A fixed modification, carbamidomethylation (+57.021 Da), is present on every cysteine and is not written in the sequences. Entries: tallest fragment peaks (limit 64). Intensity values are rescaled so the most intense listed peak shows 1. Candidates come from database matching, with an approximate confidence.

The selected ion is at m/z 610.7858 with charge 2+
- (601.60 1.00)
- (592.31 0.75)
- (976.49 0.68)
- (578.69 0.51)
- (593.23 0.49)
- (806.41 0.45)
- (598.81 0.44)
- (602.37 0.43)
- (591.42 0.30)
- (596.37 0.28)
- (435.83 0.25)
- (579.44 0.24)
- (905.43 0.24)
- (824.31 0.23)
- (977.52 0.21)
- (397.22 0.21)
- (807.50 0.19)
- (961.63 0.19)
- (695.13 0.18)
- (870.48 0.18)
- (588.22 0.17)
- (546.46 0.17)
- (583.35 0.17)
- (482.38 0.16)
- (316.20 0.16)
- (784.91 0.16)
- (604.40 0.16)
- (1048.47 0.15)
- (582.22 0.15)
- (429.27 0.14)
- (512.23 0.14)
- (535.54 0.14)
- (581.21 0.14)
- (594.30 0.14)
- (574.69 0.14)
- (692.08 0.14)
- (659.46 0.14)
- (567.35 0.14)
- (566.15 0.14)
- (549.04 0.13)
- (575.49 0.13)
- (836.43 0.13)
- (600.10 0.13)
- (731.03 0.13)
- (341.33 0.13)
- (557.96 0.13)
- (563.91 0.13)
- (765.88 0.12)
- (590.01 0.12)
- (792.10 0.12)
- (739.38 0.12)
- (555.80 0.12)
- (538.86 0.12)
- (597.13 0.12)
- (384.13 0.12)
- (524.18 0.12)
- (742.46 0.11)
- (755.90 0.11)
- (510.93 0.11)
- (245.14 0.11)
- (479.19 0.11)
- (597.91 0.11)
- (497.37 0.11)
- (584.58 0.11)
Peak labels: 245.14 [b2], 316.20 [b3], 397.22 [y3 or b4-H2O], 512.23 [y4], 601.60 [parent-H2O²⁺], 659.46 [y5], 806.41 [y6], 807.50 [y6 iso1], 824.31 [b7], 905.43 [y7], 976.49 [y8], 977.52 [y8 iso1]
Proposed sequence: PM[Oxidation]AVFFDYSK
Posterior probability: 0.99
Close rivals: none
Modified residues: oxidation on M2
Chemical formula: C58H81N11O16S
Calculated monoisotopic mass: 1219.5583 Da
Error: -1.1 ppm
Intensity explained: 28%
Bonds covered: 6 of 9
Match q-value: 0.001
Termini: one end was not made by the enzyme
Residues whose order the peaks leave open: P1-M2, Y8-K10

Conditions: Sample conditions: run type: standard; material: synthetic tryptic peptide pool. The instrument in this experiment was Orbitrap Fusion ETD; ions were fragmented by CID. MS2 resolution: low (0.5 m/z tolerance). Sample: chemically synthesised peptides.